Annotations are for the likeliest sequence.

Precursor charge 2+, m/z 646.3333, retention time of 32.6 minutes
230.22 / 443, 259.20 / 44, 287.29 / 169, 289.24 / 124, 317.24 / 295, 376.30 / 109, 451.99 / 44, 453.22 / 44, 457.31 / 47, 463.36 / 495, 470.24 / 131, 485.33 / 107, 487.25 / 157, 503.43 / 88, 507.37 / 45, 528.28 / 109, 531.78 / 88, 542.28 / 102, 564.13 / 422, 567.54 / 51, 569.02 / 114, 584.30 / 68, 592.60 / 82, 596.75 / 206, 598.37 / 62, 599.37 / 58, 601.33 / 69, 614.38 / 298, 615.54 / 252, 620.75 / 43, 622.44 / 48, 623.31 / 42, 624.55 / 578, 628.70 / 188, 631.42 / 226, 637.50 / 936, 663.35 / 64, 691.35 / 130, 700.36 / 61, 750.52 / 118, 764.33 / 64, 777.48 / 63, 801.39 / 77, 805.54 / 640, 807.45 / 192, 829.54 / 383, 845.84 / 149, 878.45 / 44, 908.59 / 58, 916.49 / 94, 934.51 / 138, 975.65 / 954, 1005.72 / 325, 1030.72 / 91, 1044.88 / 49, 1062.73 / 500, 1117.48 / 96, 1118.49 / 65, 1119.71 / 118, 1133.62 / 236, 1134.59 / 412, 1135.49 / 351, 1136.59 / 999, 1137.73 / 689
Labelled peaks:
487.25: y4
601.33: y5
764.33: y6
878.45: y7
975.65: y8
317.24: b1
528.28: b3
691.35: b4
805.54: b5
1030.72: b7
1117.48: b8
470.24: y4-NH3
584.30: y5-NH3
289.24: a1
663.35: a4
777.48: a5
637.50: precursor-H2O 2+
1118.49: b8 isotope
Suggested sequence: [+229.1629]-SPNYNPQSR
Certainty: confident, 99%
PTMs: a TMT 6/10/11-plex tag on the N-terminus; Calculated monoisotopic mass: 1290.6520 Da; Error: +0.1 ppm; Intensity explained: 30%; Bonds covered: 7 of 8; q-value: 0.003; From protein: Ceruloplasmin (CP, P00450); Location: 492-500; Cleavage: one end was not made by the enzyme

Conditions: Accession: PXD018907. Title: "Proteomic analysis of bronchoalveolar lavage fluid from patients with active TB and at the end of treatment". Sampled organism(s): Homo sapiens. Digestion protease: trypsin. Spectra were recorded on Orbitrap Fusion Lumos using CID fragmentation. Fragments were measured at unit resolution, so match them within 0.5 m/z.